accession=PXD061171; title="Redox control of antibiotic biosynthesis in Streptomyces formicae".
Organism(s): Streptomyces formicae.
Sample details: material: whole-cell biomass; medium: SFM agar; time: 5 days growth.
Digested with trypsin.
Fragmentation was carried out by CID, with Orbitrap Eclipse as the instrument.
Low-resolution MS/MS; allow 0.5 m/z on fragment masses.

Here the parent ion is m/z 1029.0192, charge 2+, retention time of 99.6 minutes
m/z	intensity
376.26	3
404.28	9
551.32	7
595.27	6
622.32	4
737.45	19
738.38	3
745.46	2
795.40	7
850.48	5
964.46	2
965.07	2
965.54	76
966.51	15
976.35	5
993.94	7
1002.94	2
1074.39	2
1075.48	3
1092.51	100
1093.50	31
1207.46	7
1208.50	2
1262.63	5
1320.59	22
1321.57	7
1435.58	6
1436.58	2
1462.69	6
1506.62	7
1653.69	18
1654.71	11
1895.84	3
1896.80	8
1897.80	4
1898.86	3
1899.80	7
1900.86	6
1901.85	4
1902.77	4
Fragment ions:
595.27  y4
795.40  y6
1092.51  y9
1207.46  y10
1320.59  y11
1435.58  y12
1506.62  y13
1653.69  y14
404.28  b1
551.32  b2
622.32  b3
737.45  b4
850.48  b5
965.54  b6
1262.63  b9
1462.69  b11
1074.39  y9-H2O
1075.48  y9-NH3
376.26  a1
738.38  b4 isotope
966.51  b6 isotope
1093.50  y9 isotope
1208.50  y10 isotope
1321.57  y11 isotope
1436.58  y12 isotope
1654.71  y14 isotope
Candidates, best first:
* [+304.2071]-VFADLDPAEAESFWR: 99%
Monoisotopic mass: 2056.0226 Da
From protein: Enoyl-CoA hydratase (KY5_4557c, A0A291QDP7)
Organism: Streptomyces formicae
Neutral mass: 2056.024 Da
Order not shown by the fragments: P7-E9, A10-E11, S12-R15